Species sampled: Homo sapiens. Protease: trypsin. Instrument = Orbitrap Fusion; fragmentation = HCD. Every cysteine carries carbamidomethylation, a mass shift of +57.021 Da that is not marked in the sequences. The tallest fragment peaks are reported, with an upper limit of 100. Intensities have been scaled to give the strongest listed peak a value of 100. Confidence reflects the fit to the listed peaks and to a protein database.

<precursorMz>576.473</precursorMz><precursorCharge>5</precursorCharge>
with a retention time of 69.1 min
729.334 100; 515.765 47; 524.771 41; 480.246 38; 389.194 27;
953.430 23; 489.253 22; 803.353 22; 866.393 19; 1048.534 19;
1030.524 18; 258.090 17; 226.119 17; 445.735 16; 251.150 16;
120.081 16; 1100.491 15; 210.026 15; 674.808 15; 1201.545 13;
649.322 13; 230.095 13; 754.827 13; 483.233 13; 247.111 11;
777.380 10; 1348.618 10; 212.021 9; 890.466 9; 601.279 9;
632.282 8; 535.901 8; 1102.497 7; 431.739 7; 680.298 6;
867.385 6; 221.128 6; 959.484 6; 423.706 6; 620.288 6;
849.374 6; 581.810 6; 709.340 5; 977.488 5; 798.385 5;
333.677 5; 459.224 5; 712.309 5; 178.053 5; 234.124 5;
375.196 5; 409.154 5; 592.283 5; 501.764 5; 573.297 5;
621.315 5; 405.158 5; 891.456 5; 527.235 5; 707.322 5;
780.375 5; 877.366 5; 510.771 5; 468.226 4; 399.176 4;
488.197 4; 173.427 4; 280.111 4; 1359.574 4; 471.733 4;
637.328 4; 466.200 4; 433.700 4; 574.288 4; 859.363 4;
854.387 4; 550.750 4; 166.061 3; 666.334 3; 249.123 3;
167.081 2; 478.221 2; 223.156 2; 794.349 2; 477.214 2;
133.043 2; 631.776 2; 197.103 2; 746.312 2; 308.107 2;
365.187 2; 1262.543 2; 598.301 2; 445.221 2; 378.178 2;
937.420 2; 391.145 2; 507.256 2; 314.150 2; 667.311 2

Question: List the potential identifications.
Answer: LHNFHQLSAPQPCFTFSHPNRDPM
Est. probability: 99%

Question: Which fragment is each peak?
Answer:
- Imm-F, 120.081
- Imm-C(cam), 133.043
- int(FT-CO), 221.128
- a2, 223.156
- int(PQ), 226.119
- int(PC-CO), 230.095
- y2, 247.111
- int(FT), 249.123
- b2, 251.150
- int(PC), 258.090
- int(CF-CO), 280.111
- int(CF), 308.107
- b6^2, 389.194
- int(CFT-H2O), 391.145
- int(HNF), 399.176
- int(PCF), 405.158
- int(CFT), 409.154
- y7^2, 433.700
- b7^2, 445.735
- y8^2, 477.214
- b8-H2O^2, 480.246
- int(PNRD), 483.233
- b8^2, 489.253
- b9-H2O^2, 515.765
- b9^2, 524.771
- int(NFHQ), 527.235
- y13^3, 535.901
- y9^2, 550.750
- b10^2, 573.297
- y10^2, 601.279
- y5, 632.282
- b11^2, 637.328
- b5, 649.322
- y11^2, 674.808
- y6-NH3, 712.309
- y6, 729.334
- y12-NH3^2, 746.312
- y12^2, 754.827
- b6, 777.380
- y13-H2O^2, 794.349
- y13^2, 803.353
- y7-NH3, 849.374
- y7, 866.393
- y14^2, 867.385
- b7, 890.466
- y8, 953.430
- b8-H2O, 959.484
- b8, 977.488
- b9-H2O, 1030.524
- b9, 1048.534
- y9, 1100.491
- y10, 1201.545
- y11, 1348.618

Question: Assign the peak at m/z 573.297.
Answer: Peak m/z 573.297 -> b10^2: the first 10 residues (LHNFHQLSAP), charge 2+.

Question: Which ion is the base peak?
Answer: The ion y6 accounts for m/z 729.334: the last 6 residues (PNRDPM), charge 1+.

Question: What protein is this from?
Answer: Protein arginine N-methyltransferase 5 (PRMT5, O14744), residues 506 to 529.

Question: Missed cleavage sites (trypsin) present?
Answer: Yes; the enzyme missed 1, after R21.